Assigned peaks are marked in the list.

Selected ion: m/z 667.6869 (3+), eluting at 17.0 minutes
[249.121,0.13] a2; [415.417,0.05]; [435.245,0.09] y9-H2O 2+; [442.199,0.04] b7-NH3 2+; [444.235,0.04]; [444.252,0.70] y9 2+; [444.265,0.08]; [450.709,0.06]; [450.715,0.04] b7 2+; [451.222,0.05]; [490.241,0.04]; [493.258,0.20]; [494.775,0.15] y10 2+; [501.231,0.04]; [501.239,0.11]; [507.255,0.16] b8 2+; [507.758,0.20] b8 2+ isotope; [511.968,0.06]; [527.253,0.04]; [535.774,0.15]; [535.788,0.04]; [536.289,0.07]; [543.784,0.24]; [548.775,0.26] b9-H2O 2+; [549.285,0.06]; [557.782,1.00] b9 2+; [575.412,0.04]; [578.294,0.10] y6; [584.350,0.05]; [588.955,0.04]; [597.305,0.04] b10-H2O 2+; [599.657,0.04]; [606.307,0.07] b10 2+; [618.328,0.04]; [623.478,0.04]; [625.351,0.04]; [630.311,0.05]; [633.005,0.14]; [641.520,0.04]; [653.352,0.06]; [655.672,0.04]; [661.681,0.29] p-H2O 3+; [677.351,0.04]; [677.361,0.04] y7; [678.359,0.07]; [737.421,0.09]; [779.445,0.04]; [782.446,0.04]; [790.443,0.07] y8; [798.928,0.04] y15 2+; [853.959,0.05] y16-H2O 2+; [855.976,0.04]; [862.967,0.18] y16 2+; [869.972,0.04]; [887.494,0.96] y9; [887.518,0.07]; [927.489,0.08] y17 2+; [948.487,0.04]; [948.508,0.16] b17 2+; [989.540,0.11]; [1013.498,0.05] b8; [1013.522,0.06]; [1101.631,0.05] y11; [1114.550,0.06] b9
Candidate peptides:
1. FEKTHEQLTPLVRSAGTS | 99%
Theoretical neutral mass: 2000.0327 Da; Error: +3.1 ppm; Taxon: Mus musculus; Measured neutral mass: 2000.039 Da; Stretches of unproven order: T4-Q7, R13-T17

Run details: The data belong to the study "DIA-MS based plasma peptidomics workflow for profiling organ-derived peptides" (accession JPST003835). Source organism: Mus musculus. Was there a digestion step? No, the peptides were measured without protease treatment. The data come from timsTOF HT.